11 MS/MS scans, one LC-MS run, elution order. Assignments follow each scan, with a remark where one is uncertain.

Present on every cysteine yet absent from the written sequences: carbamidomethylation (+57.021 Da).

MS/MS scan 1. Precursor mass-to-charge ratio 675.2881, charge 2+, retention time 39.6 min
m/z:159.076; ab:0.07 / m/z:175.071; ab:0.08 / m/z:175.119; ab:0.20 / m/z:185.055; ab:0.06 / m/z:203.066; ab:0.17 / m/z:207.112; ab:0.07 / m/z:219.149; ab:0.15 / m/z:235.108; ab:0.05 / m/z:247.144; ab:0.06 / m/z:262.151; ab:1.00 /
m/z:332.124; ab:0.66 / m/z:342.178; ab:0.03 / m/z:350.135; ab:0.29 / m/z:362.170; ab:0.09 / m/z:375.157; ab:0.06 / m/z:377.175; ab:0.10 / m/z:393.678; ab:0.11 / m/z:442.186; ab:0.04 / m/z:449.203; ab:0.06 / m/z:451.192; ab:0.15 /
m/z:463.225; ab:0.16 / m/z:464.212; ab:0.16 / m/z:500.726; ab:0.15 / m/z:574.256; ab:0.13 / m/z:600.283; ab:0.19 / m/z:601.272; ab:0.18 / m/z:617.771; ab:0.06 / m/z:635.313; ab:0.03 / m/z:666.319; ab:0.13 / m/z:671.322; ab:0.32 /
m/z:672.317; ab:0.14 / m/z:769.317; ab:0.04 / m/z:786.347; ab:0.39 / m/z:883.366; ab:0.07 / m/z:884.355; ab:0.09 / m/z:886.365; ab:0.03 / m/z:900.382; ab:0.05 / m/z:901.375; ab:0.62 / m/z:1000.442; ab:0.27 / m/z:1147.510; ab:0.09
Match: DSFVDNAHSN(deam)SR
How sure: 98%
Other contenders: none close
Matched peaks: 175.071 (a2) | 175.119 (y1) | 185.055 (b2-H2O) | 203.066 (b2) | 207.112 (SF-CO internal) | 219.149 (FV-CO internal) | 235.108 (SF internal) | 247.144 (FV internal) | 262.151 (y2) | 332.124 (b3-H2O) | 350.135 (b3) | 362.170 (FVD internal) | 377.175 (y3) | 393.678 (y7^2) | 442.186 (y8-H2O^2) | 449.203 (b4) | 451.192 (y8^2) | 464.212 (y4) | 500.726 (y9^2) | 574.256 (y10^2) | 601.272 (y5) | 617.771 (y11^2) | 769.317 (y7-NH3) | 786.347 (y7) | 883.366 (y8-H2O) | 884.355 (y8-NH3) | 886.365 (b8) | 901.375 (y8) | 1000.442 (y9) | 1147.510 (y10)

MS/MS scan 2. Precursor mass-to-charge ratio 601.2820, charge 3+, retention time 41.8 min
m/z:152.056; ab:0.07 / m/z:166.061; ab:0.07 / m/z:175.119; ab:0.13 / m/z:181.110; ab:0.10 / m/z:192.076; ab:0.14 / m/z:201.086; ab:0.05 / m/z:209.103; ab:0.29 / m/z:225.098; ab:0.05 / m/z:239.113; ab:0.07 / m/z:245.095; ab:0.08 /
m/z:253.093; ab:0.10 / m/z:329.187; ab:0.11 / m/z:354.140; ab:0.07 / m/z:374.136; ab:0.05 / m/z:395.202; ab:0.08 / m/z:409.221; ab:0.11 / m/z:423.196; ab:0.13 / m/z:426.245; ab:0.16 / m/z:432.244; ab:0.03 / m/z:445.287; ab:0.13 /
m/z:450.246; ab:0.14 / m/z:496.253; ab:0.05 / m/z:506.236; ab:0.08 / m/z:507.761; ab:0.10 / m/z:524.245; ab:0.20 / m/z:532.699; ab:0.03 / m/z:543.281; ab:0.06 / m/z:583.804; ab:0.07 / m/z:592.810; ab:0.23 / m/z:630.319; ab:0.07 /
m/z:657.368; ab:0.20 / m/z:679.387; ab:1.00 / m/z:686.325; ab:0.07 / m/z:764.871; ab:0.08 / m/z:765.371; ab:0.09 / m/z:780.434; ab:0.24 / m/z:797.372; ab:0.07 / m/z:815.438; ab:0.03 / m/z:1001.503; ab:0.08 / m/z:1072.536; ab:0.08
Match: AHPM(ox)EFAGESAPDKAAR with an M+1 precursor
How sure: 90%
Other contenders: none close
Matched peaks: 175.119 (y1) | 181.110 (a2) | 209.103 (b2) | 329.187 (y6^2) | 374.136 (PM(ox)E internal) | 445.287 (y4) | 657.368 (y6) | 815.438 (y8) | 1001.503 (y10) | 1072.536 (y11)

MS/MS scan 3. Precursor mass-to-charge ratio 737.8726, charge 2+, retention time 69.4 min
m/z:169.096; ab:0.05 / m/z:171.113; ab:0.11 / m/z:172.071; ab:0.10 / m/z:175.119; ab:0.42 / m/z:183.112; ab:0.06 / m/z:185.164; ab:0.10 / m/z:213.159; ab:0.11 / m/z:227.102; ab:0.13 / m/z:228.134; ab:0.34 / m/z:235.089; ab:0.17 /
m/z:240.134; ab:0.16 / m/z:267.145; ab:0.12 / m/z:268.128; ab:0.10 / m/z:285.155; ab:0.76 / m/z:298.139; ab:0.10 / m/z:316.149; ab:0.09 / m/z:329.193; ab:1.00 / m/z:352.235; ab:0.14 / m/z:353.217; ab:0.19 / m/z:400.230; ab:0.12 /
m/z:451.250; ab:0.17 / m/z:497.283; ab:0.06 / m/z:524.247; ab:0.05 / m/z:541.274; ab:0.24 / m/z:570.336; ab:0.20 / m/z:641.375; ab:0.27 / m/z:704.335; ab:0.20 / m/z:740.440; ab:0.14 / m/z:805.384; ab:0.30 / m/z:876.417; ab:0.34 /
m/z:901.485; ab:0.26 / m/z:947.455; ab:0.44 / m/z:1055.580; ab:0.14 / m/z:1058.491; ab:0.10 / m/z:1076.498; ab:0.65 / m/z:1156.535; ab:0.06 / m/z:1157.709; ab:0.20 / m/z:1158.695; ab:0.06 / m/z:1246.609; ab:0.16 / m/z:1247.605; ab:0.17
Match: LNGIEAATYPDGPR with an M+1 precursor
How sure: 99%
Other contenders: none close
Matched peaks: 171.113 (GI internal) | 172.071 (NG internal) | 175.119 (y1) | 228.134 (b2) | 267.145 (b3-H2O) | 268.128 (b3-NH3) | 285.155 (b3) | 329.193 (y3) | 524.247 (y5-NH3) | 541.274 (y5) | 704.335 (y6) | 805.384 (y7) | 876.417 (y8) | 947.455 (y9) | 1058.491 (y10-H2O) | 1076.498 (y10) | 1246.609 (y12) | 1247.605 (y12 isotope)

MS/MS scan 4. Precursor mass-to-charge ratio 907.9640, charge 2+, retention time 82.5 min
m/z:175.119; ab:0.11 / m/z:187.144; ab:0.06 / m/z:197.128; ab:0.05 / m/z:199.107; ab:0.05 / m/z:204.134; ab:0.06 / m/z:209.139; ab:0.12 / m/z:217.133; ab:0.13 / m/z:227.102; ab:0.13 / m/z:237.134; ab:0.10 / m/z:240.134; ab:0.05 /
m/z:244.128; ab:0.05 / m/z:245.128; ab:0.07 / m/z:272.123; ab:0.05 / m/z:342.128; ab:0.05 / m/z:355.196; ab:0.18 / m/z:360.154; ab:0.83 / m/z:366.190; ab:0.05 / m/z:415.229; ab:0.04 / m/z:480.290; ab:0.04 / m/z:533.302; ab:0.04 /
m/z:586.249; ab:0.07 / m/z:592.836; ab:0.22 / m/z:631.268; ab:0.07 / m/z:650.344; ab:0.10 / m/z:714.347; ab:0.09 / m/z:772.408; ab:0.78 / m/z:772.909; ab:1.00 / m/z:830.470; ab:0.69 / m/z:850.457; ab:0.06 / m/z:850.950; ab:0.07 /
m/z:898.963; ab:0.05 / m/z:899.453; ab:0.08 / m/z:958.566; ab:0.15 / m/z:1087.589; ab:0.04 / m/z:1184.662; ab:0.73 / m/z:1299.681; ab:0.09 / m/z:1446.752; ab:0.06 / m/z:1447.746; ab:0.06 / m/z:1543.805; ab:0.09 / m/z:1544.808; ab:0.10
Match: N(deam)GVPFDPEKPTVTSGIR
How sure: 95%
Other contenders: none close
Matched peaks: 175.119 (y1) | 197.128 (VP internal) | 199.107 (PT internal) | 217.133 (PF-CO internal) | 227.102 (PE internal) | 244.128 (a3) | 245.128 (PF internal) | 272.123 (b3) | 342.128 (DPE internal) | 355.196 (PEK internal) | 360.154 (PFD internal) | 415.229 (y4-NH3) | 533.302 (y5) | 586.249 (PFDPE internal) | 592.836 (y11^2) | 631.268 (b6) | 650.344 (y12^2) | 714.347 (PFDPEK internal) | 772.408 (y14^2) | 772.909 (y14^2 isotope) | 830.470 (y8) | 850.457 (y16^2) | 898.963 (p-H2O^2) | 899.453 (p-NH3^2) | 958.566 (y9) | 1184.662 (y11) | 1299.681 (y12) | 1446.752 (y13) | 1447.746 (y13 isotope) | 1543.805 (y14) | 1544.808 (y14 isotope)

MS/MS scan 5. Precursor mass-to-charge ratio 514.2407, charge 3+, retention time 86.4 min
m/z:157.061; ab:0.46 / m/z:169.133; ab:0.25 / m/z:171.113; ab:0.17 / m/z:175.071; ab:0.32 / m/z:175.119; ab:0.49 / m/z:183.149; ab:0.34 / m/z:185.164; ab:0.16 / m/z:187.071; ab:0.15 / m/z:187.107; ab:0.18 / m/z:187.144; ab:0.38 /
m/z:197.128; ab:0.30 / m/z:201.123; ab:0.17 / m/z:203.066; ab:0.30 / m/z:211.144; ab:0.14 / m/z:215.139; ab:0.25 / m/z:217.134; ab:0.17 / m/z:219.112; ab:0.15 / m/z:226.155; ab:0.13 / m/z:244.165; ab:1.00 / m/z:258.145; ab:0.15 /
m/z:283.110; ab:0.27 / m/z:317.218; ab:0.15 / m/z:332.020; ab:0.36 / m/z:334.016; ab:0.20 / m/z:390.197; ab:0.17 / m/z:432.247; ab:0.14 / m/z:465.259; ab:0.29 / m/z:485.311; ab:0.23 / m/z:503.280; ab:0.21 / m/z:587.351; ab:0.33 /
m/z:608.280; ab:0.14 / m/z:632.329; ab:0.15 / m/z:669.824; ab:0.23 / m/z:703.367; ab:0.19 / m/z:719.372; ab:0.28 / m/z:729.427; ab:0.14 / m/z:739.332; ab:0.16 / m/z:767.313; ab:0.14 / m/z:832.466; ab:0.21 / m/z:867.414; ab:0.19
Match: SDTLEQAAAELNEK, carrying a sodium ion in place of a proton (+21.982 Da) at an undetermined site
How sure: 40%
Other contenders: none close
Matched peaks: 175.071 (a2) | 203.066 (b2) | 258.145 (y2-H2O) | 390.197 (y3) | 503.280 (y4) | 632.329 (y5) | 669.824 (y12^2) | 703.367 (y6) | 767.313 (b7)

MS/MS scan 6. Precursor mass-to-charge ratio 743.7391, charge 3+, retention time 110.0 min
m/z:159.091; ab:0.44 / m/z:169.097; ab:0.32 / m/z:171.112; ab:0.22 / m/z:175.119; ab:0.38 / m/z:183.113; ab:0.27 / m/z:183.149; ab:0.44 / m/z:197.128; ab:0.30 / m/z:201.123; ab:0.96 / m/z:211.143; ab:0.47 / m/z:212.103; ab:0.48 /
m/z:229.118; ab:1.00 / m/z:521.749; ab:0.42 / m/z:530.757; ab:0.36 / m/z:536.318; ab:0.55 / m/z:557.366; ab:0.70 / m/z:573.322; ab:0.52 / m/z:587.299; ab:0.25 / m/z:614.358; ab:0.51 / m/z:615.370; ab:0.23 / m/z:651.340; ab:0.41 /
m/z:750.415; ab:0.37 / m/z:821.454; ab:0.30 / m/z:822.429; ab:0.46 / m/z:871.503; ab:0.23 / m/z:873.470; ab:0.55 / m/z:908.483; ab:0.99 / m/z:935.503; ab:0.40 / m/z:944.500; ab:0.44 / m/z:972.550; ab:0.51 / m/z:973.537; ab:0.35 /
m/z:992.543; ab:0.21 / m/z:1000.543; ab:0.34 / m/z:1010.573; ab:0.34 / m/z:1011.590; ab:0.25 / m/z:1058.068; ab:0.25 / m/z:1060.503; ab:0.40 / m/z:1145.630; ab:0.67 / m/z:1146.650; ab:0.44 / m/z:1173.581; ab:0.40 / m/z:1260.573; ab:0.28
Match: LDGSAIRVPTPNVSAVDLTFR with an M+1 precursor
How sure: 90%
Other contenders: none close
Matched peaks: 175.119 (y1) | 201.123 (a2) | 229.118 (b2) | 536.318 (y4) | 651.340 (y5) | 750.415 (y6) | 821.454 (y7) | 908.483 (y8) | 992.543 (b10-H2O) | 1000.543 (y19^2) | 1010.573 (b10) | 1058.068 (y20^2)

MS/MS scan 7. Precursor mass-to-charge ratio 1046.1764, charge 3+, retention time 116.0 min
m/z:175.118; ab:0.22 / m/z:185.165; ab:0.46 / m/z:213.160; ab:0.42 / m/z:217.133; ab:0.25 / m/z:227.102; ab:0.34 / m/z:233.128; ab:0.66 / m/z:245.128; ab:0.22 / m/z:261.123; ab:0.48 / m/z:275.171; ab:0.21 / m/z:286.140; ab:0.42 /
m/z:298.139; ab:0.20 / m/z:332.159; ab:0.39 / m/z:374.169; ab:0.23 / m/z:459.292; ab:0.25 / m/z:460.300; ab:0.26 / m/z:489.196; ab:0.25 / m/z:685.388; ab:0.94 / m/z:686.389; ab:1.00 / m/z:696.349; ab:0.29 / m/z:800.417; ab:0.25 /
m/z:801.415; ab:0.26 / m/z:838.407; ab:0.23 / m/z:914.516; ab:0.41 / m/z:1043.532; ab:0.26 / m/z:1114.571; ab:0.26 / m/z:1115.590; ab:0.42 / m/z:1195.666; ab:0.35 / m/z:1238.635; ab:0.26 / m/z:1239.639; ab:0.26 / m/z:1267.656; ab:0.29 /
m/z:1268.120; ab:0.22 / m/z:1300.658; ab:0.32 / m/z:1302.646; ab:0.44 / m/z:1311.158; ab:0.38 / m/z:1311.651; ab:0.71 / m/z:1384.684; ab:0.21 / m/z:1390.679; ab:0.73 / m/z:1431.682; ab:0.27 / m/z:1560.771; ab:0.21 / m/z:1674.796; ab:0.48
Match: AAEPYAGMEINVLSEGIPTHSYESEVLTK with an M+1 precursor
How sure: 60%
Other contenders: none close
Matched peaks: 1043.532 (y19-NH3^2) | 1238.635 (y22^2) | 1302.646 (y24^2) | 1390.679 (y12) | 1560.771 (y14)

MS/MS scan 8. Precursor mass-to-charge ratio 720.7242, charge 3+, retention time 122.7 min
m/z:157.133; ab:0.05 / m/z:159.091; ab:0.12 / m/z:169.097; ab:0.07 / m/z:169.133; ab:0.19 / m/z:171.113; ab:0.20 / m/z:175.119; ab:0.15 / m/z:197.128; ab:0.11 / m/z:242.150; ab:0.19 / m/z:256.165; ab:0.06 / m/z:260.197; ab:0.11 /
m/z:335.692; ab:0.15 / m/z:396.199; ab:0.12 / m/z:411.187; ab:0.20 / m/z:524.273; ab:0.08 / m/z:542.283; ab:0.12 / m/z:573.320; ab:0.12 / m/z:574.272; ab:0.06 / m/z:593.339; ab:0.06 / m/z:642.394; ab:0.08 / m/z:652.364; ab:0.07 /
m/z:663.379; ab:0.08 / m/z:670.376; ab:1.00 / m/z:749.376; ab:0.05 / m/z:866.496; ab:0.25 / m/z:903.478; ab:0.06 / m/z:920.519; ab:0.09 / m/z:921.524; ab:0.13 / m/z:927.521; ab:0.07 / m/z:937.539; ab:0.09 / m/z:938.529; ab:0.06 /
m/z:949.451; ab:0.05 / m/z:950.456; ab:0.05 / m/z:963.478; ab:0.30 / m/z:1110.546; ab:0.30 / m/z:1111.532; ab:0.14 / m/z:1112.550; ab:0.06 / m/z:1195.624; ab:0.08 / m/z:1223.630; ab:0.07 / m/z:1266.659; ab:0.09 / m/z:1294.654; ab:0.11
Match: VAALLSGDVDFIAPVPPTDLK with a sodium ion in place of a proton (+21.982 Da) (unlocalised)
How sure: 90%
Other contenders: none close
Matched peaks: 169.097 (AP internal) | 169.133 (PV-CO internal) | 171.113 (b2) | 197.128 (PV internal) | 242.150 (b3) | 256.165 (AAL internal) | 260.197 (y2) | 335.692 (y6^2) | 411.187 (PPTD internal) | 524.273 (PPTDL internal) | 573.320 (y5) | 652.364 (y6-H2O) | 670.376 (y6) | 749.376 (b8) | 866.496 (y8) | 903.478 (y17^2) | 920.519 (y9-NH3) | 937.539 (y9) | 963.478 (b10) | 1110.546 (b11) | 1195.624 (a12) | 1223.630 (b12) | 1294.654 (b13)

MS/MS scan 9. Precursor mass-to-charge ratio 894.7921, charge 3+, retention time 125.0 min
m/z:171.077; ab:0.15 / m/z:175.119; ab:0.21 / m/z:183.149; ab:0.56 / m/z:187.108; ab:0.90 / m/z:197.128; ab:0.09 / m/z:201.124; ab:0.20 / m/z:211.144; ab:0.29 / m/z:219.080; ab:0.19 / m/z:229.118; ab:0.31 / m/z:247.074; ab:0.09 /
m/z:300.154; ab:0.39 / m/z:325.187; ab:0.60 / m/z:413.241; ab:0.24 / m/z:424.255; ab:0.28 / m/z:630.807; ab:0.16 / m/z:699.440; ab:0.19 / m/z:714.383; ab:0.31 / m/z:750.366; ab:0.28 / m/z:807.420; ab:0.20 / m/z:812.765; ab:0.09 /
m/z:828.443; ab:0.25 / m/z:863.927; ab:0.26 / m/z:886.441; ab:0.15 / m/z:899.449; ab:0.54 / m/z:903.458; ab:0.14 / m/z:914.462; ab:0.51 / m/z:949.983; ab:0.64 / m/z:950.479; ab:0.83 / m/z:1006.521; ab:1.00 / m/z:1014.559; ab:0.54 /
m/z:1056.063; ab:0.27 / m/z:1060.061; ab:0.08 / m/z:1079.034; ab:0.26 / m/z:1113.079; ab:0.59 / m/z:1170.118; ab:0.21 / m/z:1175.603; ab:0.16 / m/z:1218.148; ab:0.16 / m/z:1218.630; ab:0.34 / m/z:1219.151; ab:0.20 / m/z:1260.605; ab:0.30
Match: DMPINVLAGDIDAARDPETGLASAIR with an M+1 precursor
How sure: 90%
Other contenders: none close
Matched peaks: 175.119 (y1) | 219.080 (a2) | 247.074 (b2) | 300.154 (IDA internal) | 325.187 (PIN internal) | 424.255 (PINV internal) | 714.383 (y14^2) | 828.443 (y16^2) | 914.462 (y18^2) | 949.983 (y19^2) | 950.479 (y19^2 isotope) | 1006.521 (y20^2) | 1014.559 (y10) | 1056.063 (y21^2) | 1113.079 (y22^2) | 1218.148 (y24^2)

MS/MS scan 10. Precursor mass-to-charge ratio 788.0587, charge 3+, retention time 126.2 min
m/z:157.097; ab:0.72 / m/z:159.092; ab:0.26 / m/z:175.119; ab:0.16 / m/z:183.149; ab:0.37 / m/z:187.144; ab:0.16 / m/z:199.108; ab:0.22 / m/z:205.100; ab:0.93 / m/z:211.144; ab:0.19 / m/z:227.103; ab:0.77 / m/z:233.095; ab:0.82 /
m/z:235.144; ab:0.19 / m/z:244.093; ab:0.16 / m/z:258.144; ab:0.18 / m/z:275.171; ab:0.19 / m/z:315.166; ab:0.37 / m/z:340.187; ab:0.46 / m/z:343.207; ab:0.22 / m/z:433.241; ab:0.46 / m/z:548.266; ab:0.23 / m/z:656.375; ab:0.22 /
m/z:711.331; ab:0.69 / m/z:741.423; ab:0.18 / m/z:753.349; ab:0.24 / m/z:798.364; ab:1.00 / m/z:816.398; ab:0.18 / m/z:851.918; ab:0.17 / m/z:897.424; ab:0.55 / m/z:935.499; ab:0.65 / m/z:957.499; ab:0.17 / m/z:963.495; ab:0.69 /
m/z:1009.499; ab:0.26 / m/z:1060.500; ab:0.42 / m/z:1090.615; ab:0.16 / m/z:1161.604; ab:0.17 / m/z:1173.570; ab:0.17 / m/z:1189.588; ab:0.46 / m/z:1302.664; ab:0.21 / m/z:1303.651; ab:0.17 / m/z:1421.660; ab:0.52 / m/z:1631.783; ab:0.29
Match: TMLSNLAPIPELYVSYDSAQK, carrying a sodium ion in place of a proton (+21.982 Da) at an undetermined site
How sure: 90%
Other contenders: none close
Matched peaks: 183.149 (PI-CO internal) | 205.100 (a2) | 211.144 (PI internal) | 233.095 (b2) | 258.144 (y2-NH3) | 275.171 (y2) | 315.166 (LSN internal) | 433.241 (y4) | 548.266 (y5) | 711.331 (y6) | 798.364 (y7) | 816.398 (y14^2) | 851.918 (y15^2) | 897.424 (y8) | 1060.500 (y9) | 1173.570 (y10) | 1189.588 (b11) | 1302.664 (b12) | 1421.660 (y12) | 1631.783 (y14)

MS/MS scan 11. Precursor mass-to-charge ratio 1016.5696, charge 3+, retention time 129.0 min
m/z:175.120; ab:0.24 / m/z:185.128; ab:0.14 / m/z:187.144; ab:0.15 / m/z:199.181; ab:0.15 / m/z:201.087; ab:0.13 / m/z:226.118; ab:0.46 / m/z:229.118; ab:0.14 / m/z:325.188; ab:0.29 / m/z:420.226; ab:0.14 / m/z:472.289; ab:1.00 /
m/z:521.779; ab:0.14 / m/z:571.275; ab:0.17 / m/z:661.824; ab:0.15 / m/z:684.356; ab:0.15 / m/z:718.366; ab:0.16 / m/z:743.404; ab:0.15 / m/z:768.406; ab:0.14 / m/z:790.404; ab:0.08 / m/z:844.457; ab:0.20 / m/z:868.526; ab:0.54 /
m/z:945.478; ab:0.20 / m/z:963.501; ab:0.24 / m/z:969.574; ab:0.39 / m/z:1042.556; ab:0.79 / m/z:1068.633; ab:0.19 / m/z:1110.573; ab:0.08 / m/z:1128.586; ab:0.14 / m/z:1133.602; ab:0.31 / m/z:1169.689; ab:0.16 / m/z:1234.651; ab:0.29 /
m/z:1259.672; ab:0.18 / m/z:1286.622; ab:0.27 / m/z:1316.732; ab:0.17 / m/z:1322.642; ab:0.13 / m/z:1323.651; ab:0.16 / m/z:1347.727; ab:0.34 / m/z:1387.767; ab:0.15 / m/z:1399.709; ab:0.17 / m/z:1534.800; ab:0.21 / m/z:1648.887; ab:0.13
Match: TLPQVLGTLPAHETVTAFTVTPVVAVVER with an M+2 precursor
How sure: 85%
Other contenders: none close
Matched peaks: 175.120 (y1) | 187.144 (a2) | 325.188 (PQV internal) | 868.526 (y8) | 969.574 (y9) | 1068.633 (y10) | 1169.689 (y11) | 1316.732 (y12) | 1387.767 (y13)

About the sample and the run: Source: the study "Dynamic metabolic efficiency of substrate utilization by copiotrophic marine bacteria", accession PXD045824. Species listed for the study: Alteromonas macleodii and Ruegeria pomeroyi DSS-3. Sample conditions: strain: DSS-3; material: cells; medium: acetate. The digestion used trypsin. Spectra from Orbitrap Fusion.